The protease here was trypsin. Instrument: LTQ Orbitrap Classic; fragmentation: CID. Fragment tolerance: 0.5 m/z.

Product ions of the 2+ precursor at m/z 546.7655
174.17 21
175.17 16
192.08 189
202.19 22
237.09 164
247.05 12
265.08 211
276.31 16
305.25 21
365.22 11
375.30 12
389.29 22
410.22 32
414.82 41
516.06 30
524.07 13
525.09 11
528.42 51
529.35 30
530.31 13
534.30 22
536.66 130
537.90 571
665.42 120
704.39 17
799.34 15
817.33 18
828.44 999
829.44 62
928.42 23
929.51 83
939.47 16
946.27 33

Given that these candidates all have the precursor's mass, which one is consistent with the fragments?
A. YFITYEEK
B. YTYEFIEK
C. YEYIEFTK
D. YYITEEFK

YTYEFIEK (B). How many b and y ions match? 5 for A, 11 for B, 3 for C and 4 for D.

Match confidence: confident, 99%
Fragment matches:
389.29  y3
536.66  y4
665.42  y5
828.44  y6
414.82  y6^2
929.51  y7
265.08  b2
704.39  b5
946.27  b7
410.22  b3-H2O
928.42  b7-H2O
237.09  a2
537.90  precursor-H2O^2
829.44  y6 M+1